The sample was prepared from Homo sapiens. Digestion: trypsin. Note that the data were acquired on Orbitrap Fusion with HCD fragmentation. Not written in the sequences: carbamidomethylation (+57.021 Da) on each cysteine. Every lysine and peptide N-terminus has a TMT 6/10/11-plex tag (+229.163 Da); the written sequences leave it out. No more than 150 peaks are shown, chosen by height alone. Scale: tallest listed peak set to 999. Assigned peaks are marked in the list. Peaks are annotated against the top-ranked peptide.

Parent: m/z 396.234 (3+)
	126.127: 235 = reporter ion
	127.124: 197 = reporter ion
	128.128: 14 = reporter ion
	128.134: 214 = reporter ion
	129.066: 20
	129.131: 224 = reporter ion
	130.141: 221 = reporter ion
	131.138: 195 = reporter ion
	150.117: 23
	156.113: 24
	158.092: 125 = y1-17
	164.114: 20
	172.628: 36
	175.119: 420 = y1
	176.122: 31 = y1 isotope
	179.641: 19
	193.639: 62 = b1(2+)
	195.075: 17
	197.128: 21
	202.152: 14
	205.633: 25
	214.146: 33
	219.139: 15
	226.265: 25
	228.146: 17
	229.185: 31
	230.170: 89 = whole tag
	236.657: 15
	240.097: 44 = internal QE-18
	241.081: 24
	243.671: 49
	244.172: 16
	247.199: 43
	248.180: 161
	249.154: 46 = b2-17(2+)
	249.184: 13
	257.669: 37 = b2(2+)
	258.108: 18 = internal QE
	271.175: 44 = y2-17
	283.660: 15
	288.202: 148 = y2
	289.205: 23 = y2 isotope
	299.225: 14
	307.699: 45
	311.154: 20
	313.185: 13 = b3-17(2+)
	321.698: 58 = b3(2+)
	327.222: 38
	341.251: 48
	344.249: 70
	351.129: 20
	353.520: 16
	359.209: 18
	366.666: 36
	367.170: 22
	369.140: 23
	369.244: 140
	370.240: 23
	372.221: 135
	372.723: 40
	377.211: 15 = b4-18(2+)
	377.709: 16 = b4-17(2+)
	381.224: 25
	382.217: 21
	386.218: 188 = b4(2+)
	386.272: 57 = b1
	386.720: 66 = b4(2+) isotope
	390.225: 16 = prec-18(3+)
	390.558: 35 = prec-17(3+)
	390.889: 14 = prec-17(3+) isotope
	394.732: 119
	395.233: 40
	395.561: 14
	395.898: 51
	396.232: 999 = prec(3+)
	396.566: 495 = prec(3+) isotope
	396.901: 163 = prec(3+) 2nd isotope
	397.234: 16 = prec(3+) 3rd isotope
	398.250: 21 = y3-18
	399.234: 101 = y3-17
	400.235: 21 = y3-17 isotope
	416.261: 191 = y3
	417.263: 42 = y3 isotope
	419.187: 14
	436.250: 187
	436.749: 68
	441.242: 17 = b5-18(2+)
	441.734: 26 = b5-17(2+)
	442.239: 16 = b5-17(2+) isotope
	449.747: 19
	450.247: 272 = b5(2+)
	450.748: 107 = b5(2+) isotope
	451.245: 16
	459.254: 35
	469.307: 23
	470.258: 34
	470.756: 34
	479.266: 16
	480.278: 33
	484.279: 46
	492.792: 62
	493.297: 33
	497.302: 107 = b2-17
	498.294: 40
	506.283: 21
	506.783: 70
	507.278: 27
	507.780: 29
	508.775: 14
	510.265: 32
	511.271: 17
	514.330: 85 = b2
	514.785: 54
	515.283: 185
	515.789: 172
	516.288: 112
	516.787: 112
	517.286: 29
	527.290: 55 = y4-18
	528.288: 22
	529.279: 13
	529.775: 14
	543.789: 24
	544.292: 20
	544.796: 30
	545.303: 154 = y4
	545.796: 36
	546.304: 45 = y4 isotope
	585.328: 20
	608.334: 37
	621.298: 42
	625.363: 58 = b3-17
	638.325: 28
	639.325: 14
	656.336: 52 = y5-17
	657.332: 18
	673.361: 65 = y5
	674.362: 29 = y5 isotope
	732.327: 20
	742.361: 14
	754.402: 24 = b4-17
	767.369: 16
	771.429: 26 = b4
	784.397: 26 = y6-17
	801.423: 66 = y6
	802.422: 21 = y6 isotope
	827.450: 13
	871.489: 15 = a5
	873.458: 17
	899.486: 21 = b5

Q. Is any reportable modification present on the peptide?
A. No.

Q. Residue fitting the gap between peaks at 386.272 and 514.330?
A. The interval measures 128.058 and matches glutamine (Q), residue mass 128.059.

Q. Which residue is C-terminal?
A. The residue is arginine (R).

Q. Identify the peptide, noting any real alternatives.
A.
1) RQQEQLR | 99%

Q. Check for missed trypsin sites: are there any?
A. Missed cleavages: 1; C-terminal to R1.

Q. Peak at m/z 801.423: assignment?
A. Ion: y6. m/z: 801.423. Corresponds to the last 6 residues (QQEQLR), charge 1+.